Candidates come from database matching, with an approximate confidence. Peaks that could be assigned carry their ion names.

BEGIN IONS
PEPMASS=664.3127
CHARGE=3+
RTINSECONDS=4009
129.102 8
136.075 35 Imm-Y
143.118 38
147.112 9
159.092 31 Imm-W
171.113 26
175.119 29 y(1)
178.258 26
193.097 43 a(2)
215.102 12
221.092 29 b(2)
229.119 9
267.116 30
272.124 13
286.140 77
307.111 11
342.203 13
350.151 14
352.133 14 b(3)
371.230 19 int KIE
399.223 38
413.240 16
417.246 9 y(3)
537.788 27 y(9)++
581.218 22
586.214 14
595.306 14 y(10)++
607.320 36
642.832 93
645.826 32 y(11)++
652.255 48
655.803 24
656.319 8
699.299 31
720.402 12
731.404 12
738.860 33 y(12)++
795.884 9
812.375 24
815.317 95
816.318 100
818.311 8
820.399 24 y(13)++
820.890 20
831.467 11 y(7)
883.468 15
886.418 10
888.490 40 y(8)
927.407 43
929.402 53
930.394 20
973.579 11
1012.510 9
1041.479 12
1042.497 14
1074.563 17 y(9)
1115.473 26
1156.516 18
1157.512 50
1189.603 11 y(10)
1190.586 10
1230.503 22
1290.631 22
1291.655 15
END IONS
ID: GYMYWTDWGTNAKIER
Confidence: probable, 90%
Modifications: none | Elemental formula: C91H127N23O26S | Monoisotopic mass: 1989.9043 Da | Error: +6.0 ppm | Bond coverage: 10 of 15 | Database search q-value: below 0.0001 | Organism: Mus musculus | Observed mass: 1989.916 Da
Likely also present: GMEEYIPSTFR, 2+, precursor 665.31. Ions: y(5) 607.32, y(6) 720.40, y(7) 883.47, y(8) 1012.51

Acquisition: Species sampled: Mus musculus. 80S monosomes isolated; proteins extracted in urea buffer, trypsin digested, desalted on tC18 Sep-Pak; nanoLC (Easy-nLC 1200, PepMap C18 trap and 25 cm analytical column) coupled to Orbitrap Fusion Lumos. Recorded for this sample: material: kidney; time: adult; extract: 80S ribosome (monosome) proteins. Digest: trypsin. Acquired on Orbitrap Fusion Lumos with HCD.